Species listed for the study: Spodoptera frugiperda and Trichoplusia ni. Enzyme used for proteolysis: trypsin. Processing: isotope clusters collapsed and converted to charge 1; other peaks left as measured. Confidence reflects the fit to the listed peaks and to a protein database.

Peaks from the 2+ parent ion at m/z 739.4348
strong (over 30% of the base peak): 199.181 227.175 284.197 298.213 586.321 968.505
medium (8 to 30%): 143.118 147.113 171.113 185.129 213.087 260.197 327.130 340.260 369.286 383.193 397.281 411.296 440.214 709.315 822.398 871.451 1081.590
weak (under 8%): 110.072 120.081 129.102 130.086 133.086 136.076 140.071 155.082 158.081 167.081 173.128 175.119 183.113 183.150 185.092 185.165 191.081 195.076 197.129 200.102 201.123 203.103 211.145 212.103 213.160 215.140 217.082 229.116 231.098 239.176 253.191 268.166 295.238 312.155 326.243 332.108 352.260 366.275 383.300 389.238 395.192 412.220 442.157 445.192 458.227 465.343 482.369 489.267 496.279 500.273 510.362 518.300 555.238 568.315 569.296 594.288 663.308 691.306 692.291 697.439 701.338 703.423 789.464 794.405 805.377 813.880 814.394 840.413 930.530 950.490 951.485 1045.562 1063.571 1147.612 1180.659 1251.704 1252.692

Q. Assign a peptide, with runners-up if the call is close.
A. LLAVLPGLDPNDIK (high, 99%)

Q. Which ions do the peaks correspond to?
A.
- 129.10: y1-H2O
- 130.09: y1-NH3
- 143.12: int(AV-CO)
- 147.11: y1
- 155.08: int(PG)
- 171.11: int(AV)
- 183.15: int(LP-CO)
- 185.09: int(DP-CO)
- 185.13: int(LA)
- 185.17: int(VL-CO)
- 199.18: a2
- 201.12: int(LD-CO)
- 211.15: int(LP)
- 212.10: int(PN)
- 213.09: int(DP)
- 213.16: int(VL)
- 227.18: b2
- 229.12: int(LD)
- 260.20: y2
- 268.17: int(LPG)
- 284.20: int(LAV)
- 298.21: b3
- 327.13: int(DPN)
- 369.29: a4
- 383.19: int(PGLD)
- 397.28: b4
- 440.21: int(LDPN)
- 442.16: int(DPND)
- 482.37: a5
- 489.27: y4
- 510.36: b5
- 569.30: y5-NH3
- 586.32: y5
- 594.29: int(PGLDPN)
- 871.45: y8
- 950.49: y9-H2O
- 951.49: y9-NH3
- 968.51: y9
- 1063.57: y10-H2O
- 1081.59: y10
- 1180.66: y11
- 1251.70: y12